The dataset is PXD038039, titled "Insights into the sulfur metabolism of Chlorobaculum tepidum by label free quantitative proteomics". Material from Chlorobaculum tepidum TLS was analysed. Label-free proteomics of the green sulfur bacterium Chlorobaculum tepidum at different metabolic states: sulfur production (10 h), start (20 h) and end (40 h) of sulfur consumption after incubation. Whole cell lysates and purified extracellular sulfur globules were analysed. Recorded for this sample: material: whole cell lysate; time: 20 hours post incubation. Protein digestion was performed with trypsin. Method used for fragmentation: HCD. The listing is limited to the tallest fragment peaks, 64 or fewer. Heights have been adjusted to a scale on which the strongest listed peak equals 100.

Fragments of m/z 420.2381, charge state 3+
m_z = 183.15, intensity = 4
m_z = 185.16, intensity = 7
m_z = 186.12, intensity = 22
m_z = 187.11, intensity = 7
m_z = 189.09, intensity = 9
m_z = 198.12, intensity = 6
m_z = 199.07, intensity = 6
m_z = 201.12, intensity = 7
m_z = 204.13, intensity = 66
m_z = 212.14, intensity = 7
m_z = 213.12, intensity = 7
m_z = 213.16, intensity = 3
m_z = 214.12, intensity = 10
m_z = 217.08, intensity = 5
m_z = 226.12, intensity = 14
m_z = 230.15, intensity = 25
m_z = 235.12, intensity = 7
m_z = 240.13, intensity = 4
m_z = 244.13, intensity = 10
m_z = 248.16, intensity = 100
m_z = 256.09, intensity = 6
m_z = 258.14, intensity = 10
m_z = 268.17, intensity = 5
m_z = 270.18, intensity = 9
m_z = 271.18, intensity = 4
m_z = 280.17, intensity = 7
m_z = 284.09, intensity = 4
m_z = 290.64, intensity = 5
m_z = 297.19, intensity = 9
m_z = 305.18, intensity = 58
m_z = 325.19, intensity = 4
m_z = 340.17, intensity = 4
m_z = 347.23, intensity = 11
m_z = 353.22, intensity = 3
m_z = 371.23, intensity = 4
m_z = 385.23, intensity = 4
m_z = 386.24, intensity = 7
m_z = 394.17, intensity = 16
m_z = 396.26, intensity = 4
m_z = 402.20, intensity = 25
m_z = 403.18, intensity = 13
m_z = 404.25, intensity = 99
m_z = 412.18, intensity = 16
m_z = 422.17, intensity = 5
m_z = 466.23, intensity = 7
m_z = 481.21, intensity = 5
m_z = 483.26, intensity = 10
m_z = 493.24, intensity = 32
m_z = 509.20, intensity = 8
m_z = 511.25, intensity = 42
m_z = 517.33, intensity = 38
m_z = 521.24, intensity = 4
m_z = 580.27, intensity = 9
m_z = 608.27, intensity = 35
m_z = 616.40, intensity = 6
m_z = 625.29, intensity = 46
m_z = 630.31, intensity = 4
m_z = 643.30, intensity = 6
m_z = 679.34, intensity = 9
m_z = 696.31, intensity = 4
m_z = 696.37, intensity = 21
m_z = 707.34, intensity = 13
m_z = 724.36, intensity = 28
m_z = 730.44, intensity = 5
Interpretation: EGDKVNVLGVTK 99%
Calculated mass: 1257.6929 Da
Precursor mass error: -0.3 ppm
Backbone bonds with an ion: 6 of 11
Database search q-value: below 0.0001
Species: Chlorobaculum tepidum
Measured neutral mass: 1257.692 Da
Residues the ladder does not order: E1-V5, T11-K12
Explained peaks: {"185.16": "int. VL-28", "186.12": "int. VN-28", "201.12": "int. VT", "213.16": "int. VL", "214.12": "int. VN", "230.15": "y2-18", "240.13": "int. GVT-18", "244.13": "int. DK", "248.16": "y2", "258.14": "int. GVT", "270.18": "int. VLG", "284.09": "b3-18", "347.23": "y3", "371.23": "int. LGVT", "386.24": "y4-18", "404.25": "y4", "412.18": "b4-18", "511.25": "b5-18", "517.33": "y5", "616.40": "y6", "625.29": "b6-18", "643.30": "b6", "724.36": "b7-18", "730.44": "y7"}